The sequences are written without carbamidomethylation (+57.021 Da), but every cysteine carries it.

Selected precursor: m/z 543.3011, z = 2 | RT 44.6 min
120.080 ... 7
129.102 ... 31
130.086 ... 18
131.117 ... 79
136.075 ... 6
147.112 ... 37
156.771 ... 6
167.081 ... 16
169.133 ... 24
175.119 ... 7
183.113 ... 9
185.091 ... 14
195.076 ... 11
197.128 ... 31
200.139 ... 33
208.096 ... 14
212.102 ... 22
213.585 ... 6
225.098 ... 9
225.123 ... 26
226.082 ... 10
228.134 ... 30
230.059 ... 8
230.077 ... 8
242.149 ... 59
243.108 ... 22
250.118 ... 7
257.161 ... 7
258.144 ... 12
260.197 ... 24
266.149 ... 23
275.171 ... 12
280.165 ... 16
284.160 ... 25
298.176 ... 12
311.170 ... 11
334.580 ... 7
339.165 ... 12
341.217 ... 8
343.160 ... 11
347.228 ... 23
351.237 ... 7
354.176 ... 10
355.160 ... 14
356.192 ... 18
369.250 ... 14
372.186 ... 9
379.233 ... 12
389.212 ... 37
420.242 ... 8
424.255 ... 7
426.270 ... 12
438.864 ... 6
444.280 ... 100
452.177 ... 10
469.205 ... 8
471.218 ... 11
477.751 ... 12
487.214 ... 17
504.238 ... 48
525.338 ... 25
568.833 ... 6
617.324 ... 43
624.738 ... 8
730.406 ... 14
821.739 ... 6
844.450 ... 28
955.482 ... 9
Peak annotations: y1 +K 147.112 | y2 +Q 275.171 | y3 +N 389.212 | y4 +D 504.238 | y5 +I 617.324 | y6 +I 730.406 | y7 +N 844.450 | b2 +LQ 242.149 | b3 +N 356.192 | y1-H2O 129.102 | y1-NH3 130.086 | y2-H2O 257.161 | y2-NH3 258.144 | y3-NH3 372.186 | y4-NH3 487.214 | y8-NH3 955.482 | y8-H2O(2+) 477.751 | b2-NH3 225.123 | b3-NH3 339.165 | int NII 341.217 | int IDN 343.160 | int IDNQ 471.218
Hits:
1. LQNIIDNQK (very strong)
Molecular formula: C46H80N14O16
Bonds covered: 7 of 8
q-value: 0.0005
Protein: Kinetochore protein NDC80 homolog (NDC80, O14777)
Position in protein: 352-360
Order not fixed by the main ion series: L1-Q2

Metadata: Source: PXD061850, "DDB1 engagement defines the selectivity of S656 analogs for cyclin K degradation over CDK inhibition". The origin of the sample is Homo sapiens. Conditions of this sample: strain: OCI-AML5; material: cells. Proteolytic enzyme: trypsin. Spectra were acquired by HCD fragmentation; the instrument was Q Exactive HF.